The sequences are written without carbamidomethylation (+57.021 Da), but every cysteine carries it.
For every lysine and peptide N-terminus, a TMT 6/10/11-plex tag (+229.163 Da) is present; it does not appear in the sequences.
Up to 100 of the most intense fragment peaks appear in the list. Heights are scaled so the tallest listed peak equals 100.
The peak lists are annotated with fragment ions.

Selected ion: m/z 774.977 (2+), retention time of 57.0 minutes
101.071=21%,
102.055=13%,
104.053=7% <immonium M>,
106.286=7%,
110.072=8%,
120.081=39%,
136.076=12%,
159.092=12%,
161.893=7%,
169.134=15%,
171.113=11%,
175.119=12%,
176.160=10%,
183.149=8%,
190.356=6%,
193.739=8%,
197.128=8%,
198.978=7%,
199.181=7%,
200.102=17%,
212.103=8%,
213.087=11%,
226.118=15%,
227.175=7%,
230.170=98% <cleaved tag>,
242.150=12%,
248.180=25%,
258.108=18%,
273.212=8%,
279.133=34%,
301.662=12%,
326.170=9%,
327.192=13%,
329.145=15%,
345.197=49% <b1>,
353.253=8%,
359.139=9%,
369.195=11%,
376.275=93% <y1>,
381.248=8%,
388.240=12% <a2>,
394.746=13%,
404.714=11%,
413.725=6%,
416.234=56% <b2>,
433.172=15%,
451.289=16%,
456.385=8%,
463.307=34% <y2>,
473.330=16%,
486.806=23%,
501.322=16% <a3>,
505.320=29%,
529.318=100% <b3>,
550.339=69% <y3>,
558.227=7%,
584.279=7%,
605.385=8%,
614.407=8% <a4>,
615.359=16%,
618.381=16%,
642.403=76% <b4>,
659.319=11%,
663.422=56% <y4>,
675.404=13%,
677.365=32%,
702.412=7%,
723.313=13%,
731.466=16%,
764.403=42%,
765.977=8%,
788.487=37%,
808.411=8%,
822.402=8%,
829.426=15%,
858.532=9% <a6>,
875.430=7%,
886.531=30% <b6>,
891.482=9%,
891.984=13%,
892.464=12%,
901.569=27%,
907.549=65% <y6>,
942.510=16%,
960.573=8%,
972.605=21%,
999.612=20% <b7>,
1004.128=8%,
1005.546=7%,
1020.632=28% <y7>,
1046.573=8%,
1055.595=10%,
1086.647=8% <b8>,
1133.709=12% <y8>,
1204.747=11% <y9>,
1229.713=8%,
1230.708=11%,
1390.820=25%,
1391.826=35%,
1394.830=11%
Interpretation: DALIMLLSSK
Est. probability: 0.99
Theoretical neutral mass: 1547.9362 Da
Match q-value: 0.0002
Observed mass: 1547.939 Da
Stretches of unproven order: M5-L6

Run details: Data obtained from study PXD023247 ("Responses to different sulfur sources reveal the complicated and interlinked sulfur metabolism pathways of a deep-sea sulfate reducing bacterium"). Species of origin: Oceanidesulfovibrio marinus. Recorded for this sample: run type: fraction series; strain: CS1; material: cells. Proteins were digested with trypsin. Instrument: Q Exactive Plus; fragmentation: HCD.